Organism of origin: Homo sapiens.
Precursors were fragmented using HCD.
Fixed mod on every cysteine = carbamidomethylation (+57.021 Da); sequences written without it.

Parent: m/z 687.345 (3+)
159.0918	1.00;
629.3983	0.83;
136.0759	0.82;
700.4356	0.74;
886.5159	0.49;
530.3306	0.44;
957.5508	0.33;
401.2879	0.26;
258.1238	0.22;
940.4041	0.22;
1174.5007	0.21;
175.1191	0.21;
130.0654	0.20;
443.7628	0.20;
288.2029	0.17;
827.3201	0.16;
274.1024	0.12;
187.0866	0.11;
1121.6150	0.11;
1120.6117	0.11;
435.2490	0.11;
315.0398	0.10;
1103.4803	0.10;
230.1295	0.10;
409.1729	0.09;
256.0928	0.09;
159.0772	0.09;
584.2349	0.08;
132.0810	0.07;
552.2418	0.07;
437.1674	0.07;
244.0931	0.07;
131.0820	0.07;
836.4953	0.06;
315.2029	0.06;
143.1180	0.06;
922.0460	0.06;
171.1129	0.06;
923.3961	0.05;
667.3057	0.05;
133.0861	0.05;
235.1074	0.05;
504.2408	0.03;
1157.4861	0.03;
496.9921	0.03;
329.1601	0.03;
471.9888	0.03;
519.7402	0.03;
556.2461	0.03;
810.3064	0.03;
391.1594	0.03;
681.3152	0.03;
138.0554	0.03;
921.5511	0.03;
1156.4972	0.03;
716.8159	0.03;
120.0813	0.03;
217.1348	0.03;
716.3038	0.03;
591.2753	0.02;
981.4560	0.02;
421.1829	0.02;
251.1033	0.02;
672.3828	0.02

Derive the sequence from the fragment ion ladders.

The precursor ion at m/z 687.345 carries charge 3+, so its neutral mass is 2059.013 Da.

y ions, from the C-terminus, starting at water plus a proton (19.018):
y1 175.1191: +156.1013 = R
y2 288.2029: +113.0838 = L/I
y3 401.2879: +113.0850 = L/I
y4 530.3306: +129.0427 = E
y5 629.3983: +99.0677 = V
y6 700.4356: +71.0373 = A
y7 886.5159: +186.0803 = W
y8 957.5508: +71.0349 = A
y9 1120.6117: +163.0609 = Y
Gap between the last y ion and the whole peptide (MH+): 939.41 = an unassigned stretch

Beginning at a proton (1.007), read the b ions from the N-terminus:
b2 159.0772: +158.0699 = maybe A + S, or G + T; order not shown
b3 274.1024: +115.0252 = D
b4 437.1674: +163.0650 = Y
b5 584.2349: +147.0675 = F
b7 827.3201: +243.0852 = maybe D + Q, or E + N, or G + W; order not shown
b8 940.4041: +113.0840 = L/I
b10 1174.5007: +234.0966 = maybe A + Y, or F + S, or H + P; order not shown

These steps get as far as [gap 158.0699]DYF[gap 243.0852]LYAWAVELLR, leaving the gaps open. Leu and Ile weigh the same, so both are written L.

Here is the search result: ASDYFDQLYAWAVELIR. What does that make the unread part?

AS weighs 158.069, for the gap of 158.0699.
DQ weighs 243.086, for the gap of 243.0852.
Its calculated mass is 2059.005 Da, and the precursor gives 2059.013.

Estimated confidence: 0.99
Peaks accounted for: Imm-F = 120.0813; a2 = 131.0820; Imm-Y = 136.0759; int. AV-CO = 143.1180; b2 = 159.0772; Imm-W = 159.0918; int. AV = 171.1129; y1 = 175.1191; int. AW-CO = 230.1295; int. YA = 235.1074; int. DQ = 244.0931; b3-H2O = 256.0928; int. AW = 258.1238; b3 = 274.1024; y2 = 288.2029; y5++ = 315.2029; int. AWA = 329.1601; int. FDQ = 391.1594; y3 = 401.2879; a4 = 409.1729; y7-NH3++ = 435.2490; b4 = 437.1674; y7++ = 443.7628; y4 = 530.3306; b5 = 584.2349; y5 = 629.3983; y11-H2O++ = 672.3828; y6 = 700.4356; b7 = 827.3201; y7 = 886.5159; b8 = 940.4041; y8 = 957.5508; y9 = 1120.6117; y9 13C = 1121.6150; b10-H2O = 1156.4972; b10-NH3 = 1157.4861; b10 = 1174.5007